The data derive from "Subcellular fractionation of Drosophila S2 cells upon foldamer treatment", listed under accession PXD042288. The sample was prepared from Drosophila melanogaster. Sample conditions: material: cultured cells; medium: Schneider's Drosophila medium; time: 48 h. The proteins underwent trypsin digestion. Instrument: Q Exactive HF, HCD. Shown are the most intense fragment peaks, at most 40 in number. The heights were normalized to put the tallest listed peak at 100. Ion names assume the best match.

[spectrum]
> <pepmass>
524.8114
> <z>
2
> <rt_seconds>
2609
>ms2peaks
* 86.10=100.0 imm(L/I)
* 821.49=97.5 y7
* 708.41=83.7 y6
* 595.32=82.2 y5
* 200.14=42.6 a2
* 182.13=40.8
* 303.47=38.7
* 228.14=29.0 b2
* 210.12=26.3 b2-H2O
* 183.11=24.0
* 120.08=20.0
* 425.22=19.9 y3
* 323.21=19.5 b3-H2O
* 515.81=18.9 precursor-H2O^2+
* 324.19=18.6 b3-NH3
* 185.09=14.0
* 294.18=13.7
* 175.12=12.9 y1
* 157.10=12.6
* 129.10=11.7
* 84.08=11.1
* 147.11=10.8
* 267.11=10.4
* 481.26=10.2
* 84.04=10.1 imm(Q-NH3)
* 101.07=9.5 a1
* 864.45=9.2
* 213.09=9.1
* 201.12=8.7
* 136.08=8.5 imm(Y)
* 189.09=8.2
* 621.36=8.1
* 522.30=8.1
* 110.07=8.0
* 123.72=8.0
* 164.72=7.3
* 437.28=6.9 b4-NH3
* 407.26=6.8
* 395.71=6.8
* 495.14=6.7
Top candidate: QVILAVSYR
Probability: 99%
PTMs: none
Formula: C48H81N13O13
Calculated monoisotopic mass: 1047.6077 Da
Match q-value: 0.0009
Protein match: Mannose-1-phosphate guanylyltransferase catalytic subunit beta (Gmppb, Q7JZB4)
Location: 58-66
Neutral mass: 1047.608 Da
Residues the ladder does not order: Q1-V2, A5-V6, S7-Y8
Likely also present: SPDQVDIFK [z=2] - 147.11 [y1]; 185.09 [b2]; 294.18 [y2]; 407.26 [y3]; 522.30 [y4]; 621.36 [y5]; 864.45 [y7]